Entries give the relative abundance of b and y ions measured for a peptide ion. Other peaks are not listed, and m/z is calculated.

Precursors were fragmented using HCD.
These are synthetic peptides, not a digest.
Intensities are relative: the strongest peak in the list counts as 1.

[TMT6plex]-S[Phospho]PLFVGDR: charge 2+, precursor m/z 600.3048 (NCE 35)
1) 803.44|1.000 <y7>
2) 175.12|0.860 <y1>
3) 397.17|0.780 <b1>
4) 593.30|0.170 <y5>
5) 446.24|0.130 <y4>
6) 607.31|0.130 <b3>
7) 754.37|0.130 <b4>
8) 347.17|0.120 <y3>
9) 853.44|0.080 <b5>
10) 1025.49|0.070 <b7>
11) 706.39|0.060 <y6>
12) 290.15|0.030 <y2>
13) 402.22|0.020 <y7^2>

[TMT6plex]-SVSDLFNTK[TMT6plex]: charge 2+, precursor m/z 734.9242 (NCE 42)
1) 618.33|1.000 <b4>
2) 317.20|0.670 <b1>
3) 376.28|0.370 <y1>
4) 416.27|0.250 <b2>
5) 477.32|0.250 <y2>
6) 731.41|0.240 <b5>
7) 591.37|0.210 <y3>
8) 851.52|0.150 <y5>
9) 738.43|0.140 <y4>
10) 503.30|0.120 <b3>
11) 878.48|0.120 <b6>
12) 992.53|0.080 <b7>
13) 1053.58|0.060 <y7>
14) 966.55|0.030 <y6>
15) 1093.57|0.020 <b8>
16) 1152.65|0.020 <y8>

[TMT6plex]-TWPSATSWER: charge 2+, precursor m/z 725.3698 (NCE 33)
1) 933.44|1.000 <y8>
2) 331.22|0.940 <b1>
3) 517.30|0.660 <b2>
4) 175.12|0.650 <y1>
5) 1119.52|0.430 <y9>
6) 960.50|0.220 <b7>
7) 1275.62|0.190 <b9>
8) 772.42|0.140 <b5>
9) 873.47|0.140 <b6>
10) 701.38|0.100 <b4>
11) 560.26|0.090 <y9^2>
12) 836.39|0.090 <y7>
13) 1146.58|0.080 <b8>
14) 749.36|0.070 <y6>
15) 304.16|0.050 <y2>
16) 577.27|0.050 <y4>
17) 678.32|0.040 <y5>
18) 467.22|0.030 <y8^2>
19) 490.24|0.030 <y3>

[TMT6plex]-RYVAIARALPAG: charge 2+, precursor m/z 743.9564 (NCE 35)
1) 244.13|1.000 <y3>
2) 386.27|0.500 <b1>
3) 530.33|0.470 <b7^2>
4) 1101.64|0.460 <y11>
5) 565.85|0.210 <b8^2>
6) 622.40|0.200 <b9^2>
7) 938.58|0.170 <y10>
8) 706.44|0.120 <b11^2>
9) 839.51|0.120 <y9>
10) 549.33|0.100 <b2>
11) 903.56|0.100 <b6>
12) 357.21|0.080 <y4>
13) 655.39|0.070 <y7>
14) 768.47|0.060 <y8>
15) 648.40|0.040 <b3>
16) 670.92|0.040 <b10^2>
17) 719.44|0.040 <b4>
18) 832.52|0.040 <b5>
19) 452.28|0.030 <b6^2>

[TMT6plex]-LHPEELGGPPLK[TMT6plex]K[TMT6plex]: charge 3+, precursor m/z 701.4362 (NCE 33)
1) 812.00|1.000 <y11^2>
2) 480.31|0.400 <b2>
3) 343.25|0.250 <b1>
4) 520.87|0.230 <y5^2>
5) 880.53|0.200 <y12^2>
6) 376.28|0.170 <y1>
7) 577.89|0.160 <y7^2>
8) 634.43|0.160 <y8^2>
9) 549.38|0.130 <y6^2>
10) 1154.77|0.110 <y7>
11) 1062.58|0.090 <b8>
12) 418.23|0.080 <b5^2>
13) 763.47|0.080 <y10^2>
14) 835.45|0.080 <b5>
15) 943.67|0.080 <y4>
16) 698.95|0.050 <y9^2>
17) 1040.72|0.050 <y5>
18) 531.79|0.040 <b8^2>
19) 864.02|0.040 <b12^2>
20) 503.28|0.030 <b7^2>